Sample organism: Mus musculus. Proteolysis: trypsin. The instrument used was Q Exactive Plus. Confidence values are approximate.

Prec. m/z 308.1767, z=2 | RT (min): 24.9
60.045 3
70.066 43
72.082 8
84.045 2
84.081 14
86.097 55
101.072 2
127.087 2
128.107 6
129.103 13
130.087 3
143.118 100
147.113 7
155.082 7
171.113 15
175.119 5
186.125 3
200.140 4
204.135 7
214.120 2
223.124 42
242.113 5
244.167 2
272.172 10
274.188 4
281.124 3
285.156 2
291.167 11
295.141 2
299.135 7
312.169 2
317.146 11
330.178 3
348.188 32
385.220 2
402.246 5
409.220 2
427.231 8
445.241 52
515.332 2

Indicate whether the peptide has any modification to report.
No, there is none to report.

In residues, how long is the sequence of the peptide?
7 residues.

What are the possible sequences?
GLPGSGK
ID confidence: almost certain

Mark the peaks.
147.11 (y1), 204.14 (y2), 291.17 (y3), 348.19 (y4), 445.24 (y5), 223.12 (y5²⁺), 171.11 (b2), 129.10 (y1-H2O), 130.09 (y1-NH3), 186.13 (y2-H2O), 330.18 (y4-H2O), 427.23 (y5-H2O), 214.12 (y5-H2O²⁺), 143.12 (a2), 127.09 (int. PG-CO), 155.08 (int. PG), 242.11 (int. PGS), 299.14 (int. PGSG), 60.05 (imm S), 70.07 (imm P), 84.08 (imm K-NH3), 86.10 (imm L/I)